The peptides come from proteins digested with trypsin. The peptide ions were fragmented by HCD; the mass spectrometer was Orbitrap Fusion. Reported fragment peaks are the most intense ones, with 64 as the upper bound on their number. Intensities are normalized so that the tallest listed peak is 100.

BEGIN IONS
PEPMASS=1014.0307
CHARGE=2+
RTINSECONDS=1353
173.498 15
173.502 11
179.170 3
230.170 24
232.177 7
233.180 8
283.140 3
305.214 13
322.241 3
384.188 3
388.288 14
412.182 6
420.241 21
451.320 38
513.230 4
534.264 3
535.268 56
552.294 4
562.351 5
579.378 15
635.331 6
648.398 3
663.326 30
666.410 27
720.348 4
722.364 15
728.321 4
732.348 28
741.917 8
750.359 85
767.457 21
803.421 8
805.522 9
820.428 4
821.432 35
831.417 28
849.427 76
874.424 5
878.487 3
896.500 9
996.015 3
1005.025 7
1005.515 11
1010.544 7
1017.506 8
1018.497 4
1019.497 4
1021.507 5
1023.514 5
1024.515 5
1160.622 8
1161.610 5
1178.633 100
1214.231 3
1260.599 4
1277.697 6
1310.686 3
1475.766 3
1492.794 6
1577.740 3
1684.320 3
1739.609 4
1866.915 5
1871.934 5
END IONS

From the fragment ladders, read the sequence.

Converting the precursor at m/z 1014.0307 (2+) to neutral mass gives 2026.047 Da.

y ladder, read from the C-terminal end, beginning with water plus a proton (19.018):
y1 451.320: +432.302 = K(+304.21)
y2 579.378: +128.058 = Q
y3 666.410: +87.032 = S
y4 767.457: +101.047 = T
y5 896.500: +129.043 = E
y6 1010.544: +114.044 = N
y8 1178.633: +168.089 = maybe A + P; order not shown
y9 1277.697: +99.064 = V
y11 1492.794: +215.097 = maybe N + T, or Q + S; order not shown
From the final y ion to the whole peptide (MH+): 534.26 = maybe D + D, after taking off the terminal +304.21

b series from the N-terminal end, starting value H+ (1.007):
b1 420.241: +419.234 = D with the terminal +304.21
b2 535.268: +115.027 = D
b3 663.326: +128.058 = Q
b4 750.359: +87.033 = S
b5 849.427: +99.068 = V
b(n) 1260.599: +411.172 = a gap, left open

These steps get as far as (+304.21)-DDQSV[168.089]NETSQK(+304.21), leaving the gaps open.

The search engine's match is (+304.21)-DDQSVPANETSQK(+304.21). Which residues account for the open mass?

PA accounts for the 168.089 gap (calc. 168.090).
Its calculated mass is 2026.046 Da, and the precursor gives 2026.047.

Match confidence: 99%
Assigned peaks: {"451.320": "y1", "579.378": "y2", "666.410": "y3", "767.457": "y4", "896.500": "y5", "1010.544": "y6", "1178.633": "y8", "1277.697": "y9", "1492.794": "y11", "420.241": "b1", "535.268": "b2", "663.326": "b3", "750.359": "b4", "849.427": "b5", "1260.599": "b9", "562.351": "y2-NH3", "648.398": "y3-H2O", "878.487": "y5-H2O", "1160.622": "y8-H2O", "1161.610": "y8-NH3", "1475.766": "y11-NH3", "732.348": "b4-H2O", "831.417": "b5-H2O", "635.331": "a3", "722.364": "a4", "821.432": "a5", "1005.025": "prec-H2O²⁺", "1005.515": "prec-NH3²⁺", "283.140": "int(PAN)", "412.182": "int(PANE)", "513.230": "int(PANET)", "305.214": "whole tag"}